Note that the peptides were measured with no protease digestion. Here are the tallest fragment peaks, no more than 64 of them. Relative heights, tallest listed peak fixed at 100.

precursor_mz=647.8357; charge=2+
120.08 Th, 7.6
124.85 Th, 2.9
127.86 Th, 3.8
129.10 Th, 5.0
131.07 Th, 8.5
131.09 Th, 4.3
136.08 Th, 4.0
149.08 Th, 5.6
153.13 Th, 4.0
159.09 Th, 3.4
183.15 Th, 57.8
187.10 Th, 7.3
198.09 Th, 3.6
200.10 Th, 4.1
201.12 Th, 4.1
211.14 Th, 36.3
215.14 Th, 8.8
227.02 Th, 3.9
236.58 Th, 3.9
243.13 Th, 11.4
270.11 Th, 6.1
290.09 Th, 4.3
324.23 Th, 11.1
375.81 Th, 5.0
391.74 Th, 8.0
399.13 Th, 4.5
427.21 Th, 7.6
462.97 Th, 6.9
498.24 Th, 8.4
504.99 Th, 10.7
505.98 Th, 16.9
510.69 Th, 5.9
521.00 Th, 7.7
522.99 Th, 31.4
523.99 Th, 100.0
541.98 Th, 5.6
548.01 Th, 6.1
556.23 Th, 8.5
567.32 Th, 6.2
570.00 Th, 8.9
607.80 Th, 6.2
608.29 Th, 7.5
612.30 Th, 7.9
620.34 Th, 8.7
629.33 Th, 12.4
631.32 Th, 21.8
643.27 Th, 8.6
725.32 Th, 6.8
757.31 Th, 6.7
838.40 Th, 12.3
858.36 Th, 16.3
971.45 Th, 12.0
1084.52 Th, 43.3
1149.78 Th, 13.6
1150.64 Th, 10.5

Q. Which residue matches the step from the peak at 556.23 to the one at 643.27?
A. The gap equals 87.04 and corresponds to serine (S), which has a residue mass of 87.03.

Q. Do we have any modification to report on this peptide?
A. No.

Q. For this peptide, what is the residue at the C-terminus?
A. D = aspartate.

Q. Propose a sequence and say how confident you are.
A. PILLTNSHDGLD
Confidence: 99%

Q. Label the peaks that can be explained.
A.
  556.23 y5+
  643.27 y6+
  757.31 y7+
  858.36 y8+
  971.45 y9+
  1084.52 y10+
  211.14 b2+
  324.23 b3+
  183.15 a2+

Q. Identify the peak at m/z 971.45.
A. Ion: y9+. m/z: 971.45. Corresponds to the last 9 residues (LTNSHDGLD), charge 1+.